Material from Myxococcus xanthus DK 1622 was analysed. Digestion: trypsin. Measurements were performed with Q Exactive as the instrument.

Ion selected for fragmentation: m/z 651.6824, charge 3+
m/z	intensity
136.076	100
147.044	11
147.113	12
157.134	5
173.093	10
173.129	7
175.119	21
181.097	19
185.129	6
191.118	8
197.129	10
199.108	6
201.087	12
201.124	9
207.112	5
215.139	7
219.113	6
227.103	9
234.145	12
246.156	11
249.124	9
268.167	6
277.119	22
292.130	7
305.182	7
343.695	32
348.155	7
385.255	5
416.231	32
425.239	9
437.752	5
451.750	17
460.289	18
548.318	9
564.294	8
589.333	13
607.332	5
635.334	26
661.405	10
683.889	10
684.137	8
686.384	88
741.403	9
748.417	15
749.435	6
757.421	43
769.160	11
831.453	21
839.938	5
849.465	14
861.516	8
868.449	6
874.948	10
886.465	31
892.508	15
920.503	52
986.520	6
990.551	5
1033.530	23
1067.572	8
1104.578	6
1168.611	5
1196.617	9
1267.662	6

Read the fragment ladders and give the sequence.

The neutral mass is 1952.025 Da for the 3+ precursor at m/z 651.6824.

Series: y; read from: C-terminus; start: water plus a proton (19.018):
y1 175.119: +156.101 = R
y2 246.156: +71.037 = A
y4 460.289: +214.133 = possibly L/I + T
y5 589.333: +129.044 = E
y6 686.384: +97.051 = P
y7 757.421: +71.037 = A
y8 886.465: +129.044 = E
y9 1033.530: +147.065 = F
y10 1104.578: +71.048 = A
Subtract the last y ion from the whole peptide (MH+): 848.45 = a gap, not read here

b ions in order from the N-terminus, measured from a proton (1.007):
b 564.294: +563.287 = a gap, not read here
b 635.334: +71.040 = A
b 748.417: +113.083 = L/I
b 849.465: +101.048 = T
b 920.503: +71.038 = A
b 1067.572: +147.069 = F
b 1196.617: +129.045 = E
b 1267.662: +71.045 = A

Result: <gap 563.287>ALTAFEAPE<gap 214.133>AR, incomplete where a mass is shown. Mass does not tell L from I, so L stands for either.

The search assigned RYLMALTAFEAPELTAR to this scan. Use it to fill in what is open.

563.287: RYLM, 563.289 by calculation
214.133: LT, 214.132 by calculation
Whole peptide: calculated 1952.019 Da, measured 1952.025.

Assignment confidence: 0.99
Identified fragments: 175.119 = y1; 246.156 = y2; 460.289 = y4; 589.333 = y5; 686.384 = y6; 343.695 = y6++; 757.421 = y7; 886.465 = y8; 1033.530 = y9; 1104.578 = y10; 564.294 = b4; 635.334 = b5; 748.417 = b6; 849.465 = b7; 425.239 = b7++; 920.503 = b8; 1067.572 = b9; 1196.617 = b10; 1267.662 = b11; 868.449 = y8-H2O; 416.231 = b3-NH3; 831.453 = b7-H2O; 451.750 = b8-H2O++; 892.508 = a8; 1168.611 = a10; 157.134 = int(AL-CO); 173.093 = int(TA); 185.129 = int(AL); 191.118 = int(AF-CO); 197.129 = int(LT-H2O); 199.108 = int(PE-CO); 201.087 = int(EA); 215.139 = int(LT); 219.113 = int(AF); 227.103 = int(PE); 249.124 = int(FE-CO); 277.119 = int(FE); 348.155 = int(AFE); 136.076 = imm(Y)